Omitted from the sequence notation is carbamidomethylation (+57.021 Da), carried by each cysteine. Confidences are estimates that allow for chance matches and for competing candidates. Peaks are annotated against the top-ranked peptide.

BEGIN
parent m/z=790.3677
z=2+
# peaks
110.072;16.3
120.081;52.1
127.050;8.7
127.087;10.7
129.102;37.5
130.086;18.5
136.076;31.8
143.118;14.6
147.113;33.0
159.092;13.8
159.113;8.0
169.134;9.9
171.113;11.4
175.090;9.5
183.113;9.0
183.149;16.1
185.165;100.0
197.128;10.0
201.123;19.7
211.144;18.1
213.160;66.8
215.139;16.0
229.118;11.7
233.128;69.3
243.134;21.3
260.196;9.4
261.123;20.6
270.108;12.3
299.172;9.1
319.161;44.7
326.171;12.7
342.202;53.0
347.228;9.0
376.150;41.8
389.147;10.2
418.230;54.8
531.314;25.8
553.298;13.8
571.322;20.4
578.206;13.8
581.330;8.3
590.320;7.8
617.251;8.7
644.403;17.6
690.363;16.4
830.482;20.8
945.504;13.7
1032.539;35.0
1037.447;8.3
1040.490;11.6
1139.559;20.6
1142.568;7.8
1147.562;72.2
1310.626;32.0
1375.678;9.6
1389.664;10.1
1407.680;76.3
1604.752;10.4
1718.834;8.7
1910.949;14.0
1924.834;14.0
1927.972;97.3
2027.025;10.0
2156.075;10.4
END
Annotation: 147.113 y1 | 319.161 y3 | 418.230 y4 | 531.314 y5 | 644.403 y6 | 830.482 y7 | 945.504 y8 | 1032.539 y9 | 1147.562 y10 | 1310.626 y11 | 1407.680 y12 | 270.108 b3 | 129.102 y1-H2O | 130.086 y1-NH3 | 1389.664 y12-H2O | 376.150 int(DPY) | 389.147 int(SDW) | 578.206 int(PYDSD) | 136.076 imm. Y | 159.092 imm. W
Best hit: GDPYDSDWLIVGDK - almost certain
Modified residues: none
Elemental formula: C71H102N16O25
Calculated mass: 1578.7202 Da
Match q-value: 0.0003
Protein match: Sushi, von Willebrand factor type A, EGF and pentraxin domain-containing protein 1 (NEMVEDRAFT_v1g79796, A7RFK1)
Location: 191-204
Species: Nematostella vectensis
Measured neutral mass: 1578.721 Da

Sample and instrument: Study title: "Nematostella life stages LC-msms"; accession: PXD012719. The sample derives from Nematostella vectensis. Protease: trypsin. MS used: Q Exactive. Fragments with a clear isotope pattern were recalculated as singly charged ions.